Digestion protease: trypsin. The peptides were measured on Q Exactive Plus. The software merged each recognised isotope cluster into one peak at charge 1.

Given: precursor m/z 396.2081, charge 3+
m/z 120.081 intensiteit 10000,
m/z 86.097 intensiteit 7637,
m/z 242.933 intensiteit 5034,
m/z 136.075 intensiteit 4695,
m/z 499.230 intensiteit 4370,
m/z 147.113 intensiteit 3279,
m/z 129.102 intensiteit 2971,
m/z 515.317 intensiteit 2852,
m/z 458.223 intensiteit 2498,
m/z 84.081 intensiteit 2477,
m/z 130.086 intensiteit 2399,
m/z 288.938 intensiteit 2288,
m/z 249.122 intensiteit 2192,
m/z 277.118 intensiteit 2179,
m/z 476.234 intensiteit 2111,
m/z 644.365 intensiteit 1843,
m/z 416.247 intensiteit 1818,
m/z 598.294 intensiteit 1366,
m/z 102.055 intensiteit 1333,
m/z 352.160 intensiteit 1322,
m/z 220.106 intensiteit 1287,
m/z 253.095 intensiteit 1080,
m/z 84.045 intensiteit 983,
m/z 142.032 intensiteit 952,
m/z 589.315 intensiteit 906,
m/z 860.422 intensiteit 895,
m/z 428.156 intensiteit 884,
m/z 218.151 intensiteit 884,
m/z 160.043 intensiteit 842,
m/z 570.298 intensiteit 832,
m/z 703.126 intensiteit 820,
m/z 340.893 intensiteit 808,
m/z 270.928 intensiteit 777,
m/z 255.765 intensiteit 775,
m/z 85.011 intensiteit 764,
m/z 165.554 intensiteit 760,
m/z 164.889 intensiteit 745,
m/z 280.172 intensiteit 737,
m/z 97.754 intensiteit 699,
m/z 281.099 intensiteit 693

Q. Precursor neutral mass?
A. Using (m/z − 1.00728) × 3, the mass is 1185.602 Da.

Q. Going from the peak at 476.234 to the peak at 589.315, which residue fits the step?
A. Gap of 113.081 observed, consistent with residue mass 113.084 for leucine or isoleucine (L/I).

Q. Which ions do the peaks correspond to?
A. y1 = 147.113, y4 = 476.234, y5 = 589.315, b3 = 352.160, b4 = 499.230, b5 = 598.294, y1-H2O = 129.102, y1-NH3 = 130.086, y4-H2O = 458.223, a5 = 570.298, immonium E-H2O = 84.045, immonium K-NH3 = 84.081, immonium L/I = 86.097, immonium E = 102.055, immonium F = 120.081

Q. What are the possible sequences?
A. VHDFVIEAEK
Probability: 99%

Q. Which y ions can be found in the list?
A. y1, y4 and y5.

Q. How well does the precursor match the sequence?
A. Since the calculated m/z is 396.2083, the error works out to -0.4 ppm.

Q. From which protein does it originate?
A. Alkaline phosphatase D (SAMN05444388_10154, A0A1M5FQN9), residues 312 to 321.